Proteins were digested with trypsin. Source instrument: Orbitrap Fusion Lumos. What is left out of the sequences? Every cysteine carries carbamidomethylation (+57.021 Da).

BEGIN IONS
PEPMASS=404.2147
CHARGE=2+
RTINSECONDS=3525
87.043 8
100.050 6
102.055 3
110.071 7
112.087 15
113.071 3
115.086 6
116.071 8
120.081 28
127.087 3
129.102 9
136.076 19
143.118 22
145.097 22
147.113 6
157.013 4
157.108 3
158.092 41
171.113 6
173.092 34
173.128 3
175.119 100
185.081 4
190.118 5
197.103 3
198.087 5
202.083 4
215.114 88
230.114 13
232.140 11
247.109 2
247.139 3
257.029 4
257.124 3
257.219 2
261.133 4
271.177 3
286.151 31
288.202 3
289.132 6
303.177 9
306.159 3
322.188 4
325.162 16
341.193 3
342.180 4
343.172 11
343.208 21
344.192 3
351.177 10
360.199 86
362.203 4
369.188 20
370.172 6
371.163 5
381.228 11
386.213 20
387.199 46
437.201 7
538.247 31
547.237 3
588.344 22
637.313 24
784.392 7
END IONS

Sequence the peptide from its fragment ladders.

The precursor has m/z 404.2147 and charge 2+, which gives a neutral mass of 806.415 Da.

Here is the y series, read from the C-terminus and starting from water plus a proton (19.018):
y1 175.119: +156.101 = R
y2 306.159: +131.040 = M
y3 437.201: +131.042 = M
y4 538.247: +101.046 = T
y5 637.313: +99.066 = V
MH+ exceeds the last y ion by 170.11, corresponding to a mass that would fit A + V, or G + L/I

The steps fix {170.11}VTMMR, where a mass stands for residues that they leave open.

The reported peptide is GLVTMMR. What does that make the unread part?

GL accounts for the 170.11 gap (calc. 170.106).
Peptide mass: 806.414 Da (calculated).

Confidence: 95%
Peak annotations:
y1 175.12
y2 306.16
y3 437.20
y4 538.25
y5 637.31
b2 171.11
y1-H2O 157.11
y1-NH3 158.09
y2-NH3 289.13
a2 143.12
immonium R-NH3 112.09